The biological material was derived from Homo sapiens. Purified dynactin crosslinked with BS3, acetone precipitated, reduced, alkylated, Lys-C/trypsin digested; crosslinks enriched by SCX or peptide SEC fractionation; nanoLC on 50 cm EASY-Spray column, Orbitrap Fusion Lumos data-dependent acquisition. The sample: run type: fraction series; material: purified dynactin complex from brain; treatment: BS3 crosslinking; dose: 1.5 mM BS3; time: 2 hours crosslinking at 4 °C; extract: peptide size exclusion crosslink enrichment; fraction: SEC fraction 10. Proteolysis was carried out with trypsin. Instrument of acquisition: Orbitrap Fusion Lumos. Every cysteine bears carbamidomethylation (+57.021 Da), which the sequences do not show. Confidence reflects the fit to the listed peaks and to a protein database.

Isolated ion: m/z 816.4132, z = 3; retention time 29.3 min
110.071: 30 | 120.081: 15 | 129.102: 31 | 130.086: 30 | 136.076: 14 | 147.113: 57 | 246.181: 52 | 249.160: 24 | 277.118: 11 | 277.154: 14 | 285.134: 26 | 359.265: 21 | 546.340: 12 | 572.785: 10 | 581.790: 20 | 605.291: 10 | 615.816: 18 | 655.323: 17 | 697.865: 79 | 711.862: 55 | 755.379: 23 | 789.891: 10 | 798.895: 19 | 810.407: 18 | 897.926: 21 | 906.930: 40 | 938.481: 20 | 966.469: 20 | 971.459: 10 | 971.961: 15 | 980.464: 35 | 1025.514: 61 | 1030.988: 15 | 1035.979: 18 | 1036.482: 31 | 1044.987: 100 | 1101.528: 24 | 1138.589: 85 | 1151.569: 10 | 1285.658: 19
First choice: LYLRKEGYDFHSSSEFEIVK
Reliability: confident, 99%
Calculated mass: 2446.2169 Da
Cleavages seen: 12 of 19
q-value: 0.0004
Protein match: Alpha-centractin (ACTR1A, P61163)
Protein positions: 196-215
Species: Homo sapiens
Precursor neutral mass: 2446.218 Da
Peak annotations:
  147.113 y1
  246.181 y2
  359.265 y3
  938.481 y8
  1025.514 y9
  581.790 y10^2
  655.323 y11^2
  277.154 b2
  546.340 b4
  1138.589 b9
  1285.658 b10
  711.862 b11^2
  755.379 b12^2
  798.895 b13^2
  906.930 b15^2
  980.464 b16^2
  1044.987 b17^2
  1101.528 b18^2
  129.102 y1-H2O
  130.086 y1-NH3
  572.785 y10-H2O^2
  789.891 b13-H2O^2
  897.926 b15-H2O^2
  971.459 b16-H2O^2
  971.961 b16-NH3^2
  1035.979 b17-H2O^2
  1036.482 b17-NH3^2
  249.160 a2
  810.407 precursor-H2O^3
  277.118 internal EF
  285.134 internal FH
  110.071 imm(H)
  120.081 imm(F)
  136.076 imm(Y)